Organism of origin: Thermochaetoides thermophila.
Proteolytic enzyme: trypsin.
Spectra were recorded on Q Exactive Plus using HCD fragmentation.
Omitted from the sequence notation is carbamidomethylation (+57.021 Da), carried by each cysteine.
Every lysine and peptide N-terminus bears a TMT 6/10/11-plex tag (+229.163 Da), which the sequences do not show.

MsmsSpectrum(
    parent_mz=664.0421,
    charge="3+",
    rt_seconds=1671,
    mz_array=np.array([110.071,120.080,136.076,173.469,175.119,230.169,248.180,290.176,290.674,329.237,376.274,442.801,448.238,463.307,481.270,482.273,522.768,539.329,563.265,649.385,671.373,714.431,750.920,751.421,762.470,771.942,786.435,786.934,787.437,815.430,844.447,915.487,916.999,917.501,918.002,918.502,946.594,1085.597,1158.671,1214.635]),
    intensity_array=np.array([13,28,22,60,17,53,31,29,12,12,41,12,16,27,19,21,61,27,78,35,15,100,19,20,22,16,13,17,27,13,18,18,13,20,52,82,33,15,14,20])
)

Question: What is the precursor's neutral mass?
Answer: (m/z − 1.00728) × 3 = 1989.104 Da.

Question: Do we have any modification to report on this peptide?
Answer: Yes, the peptide is modified: dioxidation on W1.

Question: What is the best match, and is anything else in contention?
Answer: W[Dioxidation]DLRPDAILWSK
How sure: highly likely

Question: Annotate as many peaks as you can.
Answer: y1 +K = 376.274 | y2 +S = 463.307 | y3 +W = 649.385 | y4 +L = 762.470 | y6 +AI = 946.594 | y8 +PD = 1158.671 | y10++ +LR = 714.431 | y11++ +D = 771.942 | b1 +W[Dioxidation] = 448.238 | b2 +D = 563.265 | b6++ = 522.768 | b9++ +AIL = 671.373 | b4-NH3 = 815.430 | internal-DLRP = 482.273 | intact tag = 230.169